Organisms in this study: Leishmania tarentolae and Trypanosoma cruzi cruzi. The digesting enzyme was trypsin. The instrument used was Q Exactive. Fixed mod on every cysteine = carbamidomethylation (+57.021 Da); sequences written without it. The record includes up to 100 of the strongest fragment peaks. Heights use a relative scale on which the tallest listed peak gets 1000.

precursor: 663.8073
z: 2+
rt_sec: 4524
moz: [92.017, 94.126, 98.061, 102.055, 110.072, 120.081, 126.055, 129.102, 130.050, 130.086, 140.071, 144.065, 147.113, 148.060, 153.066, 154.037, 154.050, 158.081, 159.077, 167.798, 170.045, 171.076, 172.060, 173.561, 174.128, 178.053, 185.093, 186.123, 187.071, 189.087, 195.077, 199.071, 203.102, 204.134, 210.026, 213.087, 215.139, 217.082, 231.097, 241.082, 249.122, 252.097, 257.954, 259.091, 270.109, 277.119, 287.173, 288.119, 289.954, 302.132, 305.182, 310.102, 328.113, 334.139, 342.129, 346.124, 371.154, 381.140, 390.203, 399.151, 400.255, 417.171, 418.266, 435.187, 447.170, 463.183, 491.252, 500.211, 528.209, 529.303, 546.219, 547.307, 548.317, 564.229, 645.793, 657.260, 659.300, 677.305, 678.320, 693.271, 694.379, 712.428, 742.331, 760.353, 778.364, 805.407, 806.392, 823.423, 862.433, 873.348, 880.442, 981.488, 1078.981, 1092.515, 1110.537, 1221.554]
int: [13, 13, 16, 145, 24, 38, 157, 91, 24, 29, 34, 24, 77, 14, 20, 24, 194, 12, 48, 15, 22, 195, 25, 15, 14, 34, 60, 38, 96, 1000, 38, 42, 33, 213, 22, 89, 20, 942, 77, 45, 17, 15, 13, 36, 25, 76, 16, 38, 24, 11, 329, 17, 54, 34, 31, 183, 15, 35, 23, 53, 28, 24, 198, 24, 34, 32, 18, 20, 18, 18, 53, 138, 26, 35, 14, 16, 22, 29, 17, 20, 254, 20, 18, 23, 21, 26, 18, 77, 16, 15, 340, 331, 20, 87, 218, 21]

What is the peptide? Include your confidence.
SEETGEFELTGK (high, 99%)

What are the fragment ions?
imm(E) 102.055; imm(F) 120.081; y1-18 129.102; y1-17 130.086; y1 147.113; internal TG 159.077; y2-18 186.123; internal GE 187.071; a2 189.087; b2-18 199.071; internal ET-28 203.102; y2 204.134; internal ET-18 213.087; internal LT 215.139; b2 217.082; internal ET 231.097; internal EE-18 241.082; internal EF-28 249.122; internal EE 259.091; internal ETG-18 270.109; internal EF 277.119; y3-18 287.173; internal ETG 288.119; y3 305.182; b3-18 328.113; internal GEF 334.139; b3 346.124; internal FEL 390.203; y4-18 400.255; y4 418.266; internal TGEF 435.187; b4 447.170; internal GEFE 463.183; y9(2+) 491.252; y5-18 529.303; y5 547.307; y6 694.379; y7-18 805.407; y7-17 806.392; y7 823.423; y8-18 862.433; y8 880.442; y9 981.488; y10-18 1092.515; y10 1110.537; y11-18 1221.554